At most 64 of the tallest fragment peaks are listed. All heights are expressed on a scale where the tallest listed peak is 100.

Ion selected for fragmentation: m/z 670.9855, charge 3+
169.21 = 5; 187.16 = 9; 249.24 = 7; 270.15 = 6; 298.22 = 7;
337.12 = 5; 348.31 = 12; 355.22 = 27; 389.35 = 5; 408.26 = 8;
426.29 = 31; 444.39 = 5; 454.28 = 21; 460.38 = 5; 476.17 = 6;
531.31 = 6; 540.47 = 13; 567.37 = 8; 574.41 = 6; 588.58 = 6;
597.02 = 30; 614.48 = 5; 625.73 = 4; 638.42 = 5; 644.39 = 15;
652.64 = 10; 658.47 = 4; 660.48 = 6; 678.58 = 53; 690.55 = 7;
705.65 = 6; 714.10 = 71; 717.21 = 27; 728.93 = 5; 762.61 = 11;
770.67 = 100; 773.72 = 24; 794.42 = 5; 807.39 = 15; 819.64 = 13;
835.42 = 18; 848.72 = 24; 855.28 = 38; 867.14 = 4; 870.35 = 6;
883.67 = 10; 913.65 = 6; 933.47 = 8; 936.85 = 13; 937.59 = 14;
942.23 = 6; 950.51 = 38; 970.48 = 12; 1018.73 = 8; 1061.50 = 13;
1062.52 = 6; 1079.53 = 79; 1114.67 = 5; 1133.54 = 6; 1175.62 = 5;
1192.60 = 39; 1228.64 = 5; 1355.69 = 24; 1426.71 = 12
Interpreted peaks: y3 +NKK at 389.35 | y4 +A at 460.38 | y5 +N at 574.41 | y7 +C(+57.02)T at 835.42 | y8 +D at 950.51 | y9 +E at 1079.53 | y9++ at 540.47 | y10 +I at 1192.60 | y10++ at 597.02 | y11 +Y at 1355.69 | y11++ at 678.58 | y12 +A at 1426.71 | y12++ at 714.10 | y13++ +L at 770.67 | y15++ +GV at 848.72 | b2 +EG at 187.16 | y6-NH3 at 658.47 | y10-NH3 at 1175.62 | b3-H2O at 298.22 | b5-H2O at 454.28 | b6-H2O at 567.37 | b7-H2O at 638.42 | b10 or y9-H2O at 1061.50
Peptide candidates:
1. EGEGVLAYIEDC(+57.02)TNANKK 0.99
Elemental formula: C84H135N23O32S | Neutral mass: 2009.935 Da | Order not shown by the fragments: E1-G2, G4-V5, C12-T13, N16-K18

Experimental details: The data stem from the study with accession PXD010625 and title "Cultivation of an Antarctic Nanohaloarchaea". Cell pellet bead-beaten in RIPA buffer; proteins separated on 3-8% Tris-acetate gel, silver-stained, sliced by size range, reduced, alkylated, trypsin-digested in gel; nanoLC-MS/MS on Orbitrap Fusion Lumos. Sample details: run type: fraction series; organism: Candidatus Nanohaloarchaeum antarcticus with Halorubrum lacusprofundi (enrichment co-culture); material: cells (whole cell protein extract); extract: SDS-PAGE gel slice, in-gel trypsin digest; fraction: gel slice 52-95 kDa. Digestion enzyme: trypsin. Analysis was carried out on Orbitrap Fusion Lumos. Fragment tolerance: 0.5 m/z.